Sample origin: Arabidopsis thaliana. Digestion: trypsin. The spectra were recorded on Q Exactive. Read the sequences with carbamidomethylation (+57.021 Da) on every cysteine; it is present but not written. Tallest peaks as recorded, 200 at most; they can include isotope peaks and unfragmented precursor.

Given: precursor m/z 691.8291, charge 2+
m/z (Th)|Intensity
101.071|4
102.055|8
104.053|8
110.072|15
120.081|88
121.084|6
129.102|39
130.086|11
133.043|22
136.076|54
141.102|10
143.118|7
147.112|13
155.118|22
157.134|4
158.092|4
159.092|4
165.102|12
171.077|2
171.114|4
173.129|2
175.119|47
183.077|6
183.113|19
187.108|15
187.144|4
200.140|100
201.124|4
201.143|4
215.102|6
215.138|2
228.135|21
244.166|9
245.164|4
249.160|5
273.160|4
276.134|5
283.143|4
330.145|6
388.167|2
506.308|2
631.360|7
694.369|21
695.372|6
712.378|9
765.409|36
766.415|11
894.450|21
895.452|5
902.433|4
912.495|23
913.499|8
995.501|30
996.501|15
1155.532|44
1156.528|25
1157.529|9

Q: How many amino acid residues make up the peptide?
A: It has 12 residues.

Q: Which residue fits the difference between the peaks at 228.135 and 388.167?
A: The step is 160.032; cysteine (C) with carbamidomethylation has residue mass 160.031 and matches it.

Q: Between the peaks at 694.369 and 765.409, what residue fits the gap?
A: The spacing comes out at 71.040. That corresponds to alanine (A), residue mass 71.037.

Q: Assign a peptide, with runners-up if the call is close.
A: NICTEAGMFAIR, 0.99

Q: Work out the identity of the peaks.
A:
immonium E	102.06
immonium M	104.05
immonium F	120.08
immonium F isotope	121.08
immonium C(cam)	133.04
y1-NH3	158.09
y1	175.12
a2	200.14
a2 isotope	201.14
b2	228.14
b3	388.17
y4	506.31
y6	694.37
y6 isotope	695.37
y7	765.41
y7 isotope	766.42
y8	894.45
y8 isotope	895.45
y9	995.50
y9 isotope	996.50
y10	1155.53
y10 isotope	1156.53
y10 2nd isotope	1157.53

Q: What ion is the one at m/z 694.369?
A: The ion observed at m/z 694.369 is y6. It represents the last 6 residues (GMFAIR), charge 1+.

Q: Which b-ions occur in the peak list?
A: b2 and b3.